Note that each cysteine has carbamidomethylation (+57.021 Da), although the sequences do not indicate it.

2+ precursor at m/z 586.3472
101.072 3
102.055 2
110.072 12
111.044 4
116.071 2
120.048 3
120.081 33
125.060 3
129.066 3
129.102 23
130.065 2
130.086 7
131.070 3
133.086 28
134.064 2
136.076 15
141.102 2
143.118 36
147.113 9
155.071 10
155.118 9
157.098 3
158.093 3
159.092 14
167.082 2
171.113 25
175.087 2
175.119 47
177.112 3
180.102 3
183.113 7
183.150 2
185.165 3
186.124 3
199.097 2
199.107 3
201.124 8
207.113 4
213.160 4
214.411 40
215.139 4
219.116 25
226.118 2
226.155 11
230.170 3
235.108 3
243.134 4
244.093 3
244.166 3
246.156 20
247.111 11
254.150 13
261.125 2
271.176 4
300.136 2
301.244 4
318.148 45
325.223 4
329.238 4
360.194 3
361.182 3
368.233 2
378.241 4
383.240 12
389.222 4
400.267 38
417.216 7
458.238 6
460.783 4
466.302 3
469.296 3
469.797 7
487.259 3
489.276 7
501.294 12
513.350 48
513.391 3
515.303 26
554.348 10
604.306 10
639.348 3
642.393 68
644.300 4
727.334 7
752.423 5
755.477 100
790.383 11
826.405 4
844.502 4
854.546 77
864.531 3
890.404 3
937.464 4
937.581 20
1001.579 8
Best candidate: GLM[Oxidation]VLELPKR
Posterior probability: 0.99
Modifications: oxidation on M3; Monoisotopic mass: 1170.6795 Da; Bonds covered: 7 of 9; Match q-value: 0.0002; From protein: Nuclear pore complex protein Nup88 (NUP88, Q99567); Stretches of unproven order: G1-L2, P8-K9
Marked peaks:
102.055,immonium E
143.118,a2
158.093,y1-NH3
171.113,b2
175.119,y1
185.165,VL-CO internal
213.160,VL internal
215.139,LE-CO internal
219.116,M[Oxidation]V-CO internal
226.155,PK internal
243.134,LE internal
247.111,M[Oxidation]V internal
254.150,b3-CH4SO
261.125,LM[Oxidation] internal
300.136,b3-H2O
318.148,b3
360.194,LM[Oxidation]V internal
378.241,y6(2+)
383.240,y3-NH3
389.222,a4
400.267,y3
417.216,b4
466.302,b5-CH4SO
469.296,y8-CH4SO(2+)
501.294,y8(2+)
513.350,y4
554.348,precursor-CH4SO(2+)
642.393,y5
755.477,y6
854.546,y7
937.581,y8-CH4SO
1001.579,y8

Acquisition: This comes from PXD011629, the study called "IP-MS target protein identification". The sample: material: SDS-PAGE gel band of immunoprecipitate; treatment: immunoprecipitation with monoclonal antibody; extract: antibody pull-down, in-gel digest. Proteins were subjected to digestion with trypsin. Fragmentation: HCD.